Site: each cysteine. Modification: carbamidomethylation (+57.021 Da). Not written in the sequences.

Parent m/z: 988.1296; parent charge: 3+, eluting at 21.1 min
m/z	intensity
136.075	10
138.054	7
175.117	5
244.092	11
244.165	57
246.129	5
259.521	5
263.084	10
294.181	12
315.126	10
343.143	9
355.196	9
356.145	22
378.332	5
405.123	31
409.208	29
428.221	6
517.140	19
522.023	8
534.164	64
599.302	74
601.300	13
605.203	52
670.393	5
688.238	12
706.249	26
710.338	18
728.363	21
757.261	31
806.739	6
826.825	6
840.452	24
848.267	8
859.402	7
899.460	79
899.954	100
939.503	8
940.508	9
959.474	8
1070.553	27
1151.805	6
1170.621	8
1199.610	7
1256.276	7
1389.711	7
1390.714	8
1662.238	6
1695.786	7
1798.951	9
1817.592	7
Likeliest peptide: CFN[Ammonia-loss]EATCISVPPVDGYVMVLQPEEPK
Confidence in the match: 0.40
Measured neutral mass: 2961.367 Da
Peak annotations:
y16++ isotope: 899.954
y16++: 899.460
y5: 599.302
b4: 534.164
y2: 244.165
b5: 605.203
b3: 405.123
int PPVD: 409.208
y9: 1070.553
b6: 706.249
y7: 840.452
int PEE: 356.145
b4-NH3: 517.140
y6-NH3: 710.338
int VPP: 294.181
b6-H2O: 688.238
immonium Y: 136.075
y3-H2O: 355.196
y8 isotope: 940.508
y12 isotope: 1390.714
y8: 939.503
b7-H2O: 848.267
y12: 1389.711

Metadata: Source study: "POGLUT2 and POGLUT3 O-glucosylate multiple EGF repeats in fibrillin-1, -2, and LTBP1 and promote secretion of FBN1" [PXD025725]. Organism of origin: Homo sapiens. The sample: strain: HEK293T; material: recombinant protein purified from conditioned medium; genotype: wild type; protein: FBN1 N-terminal fragment. The enzyme used for digestion was trypsin. Acquisition details: instrument Q Exactive, fragmentation HCD.